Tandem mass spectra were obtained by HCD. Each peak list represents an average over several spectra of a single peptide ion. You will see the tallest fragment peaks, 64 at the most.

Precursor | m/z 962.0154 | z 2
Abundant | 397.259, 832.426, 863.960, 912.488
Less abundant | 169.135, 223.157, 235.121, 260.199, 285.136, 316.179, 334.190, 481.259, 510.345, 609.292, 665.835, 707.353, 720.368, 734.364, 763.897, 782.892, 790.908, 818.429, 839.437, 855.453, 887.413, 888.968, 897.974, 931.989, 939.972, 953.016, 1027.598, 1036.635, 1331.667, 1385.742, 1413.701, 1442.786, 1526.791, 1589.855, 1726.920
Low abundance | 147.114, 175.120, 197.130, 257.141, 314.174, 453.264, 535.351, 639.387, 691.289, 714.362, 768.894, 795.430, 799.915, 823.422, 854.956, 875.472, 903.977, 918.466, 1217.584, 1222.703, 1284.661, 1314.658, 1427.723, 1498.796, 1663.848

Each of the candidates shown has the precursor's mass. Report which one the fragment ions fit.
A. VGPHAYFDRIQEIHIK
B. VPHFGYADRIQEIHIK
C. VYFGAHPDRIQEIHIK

B, i.e. VPHFGYADRIQEIHIK. Compare the matched b and y ions: 16 for A, 25 for B and 17 for C.

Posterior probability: 99%
Fragment assignments: {"147.114": "y(1)", "169.135": "a(2)", "197.130": "b(2)", "235.121": "int. PH", "257.141": "int. HF-CO", "260.199": "y(2)", "285.136": "int. HF", "316.179": "b(3)-H2O", "334.190": "b(3)", "397.259": "y(3)", "453.264": "a(4)", "481.259": "b(4)", "510.345": "y(4)", "639.387": "y(5)", "707.353": "b(12)++", "763.897": "b(13)++", "795.430": "y(13)++", "823.422": "b(14)-H2O++", "832.426": "b(14)++", "854.956": "y(14)-H2O++", "855.453": "y(14)-NH3++", "863.960": "y(14)++", "887.413": "b(8)", "888.968": "b(15)++", "903.977": "y(15)-NH3++", "912.488": "y(15)++", "953.016": "precursor-H2O++", "1036.635": "y(8)", "1222.703": "y(10)", "1284.661": "b(11)", "1413.701": "b(12)", "1442.786": "y(12)", "1498.796": "a(13)", "1526.791": "b(13)", "1589.855": "y(13)", "1663.848": "b(14)", "1726.920": "y(14)"}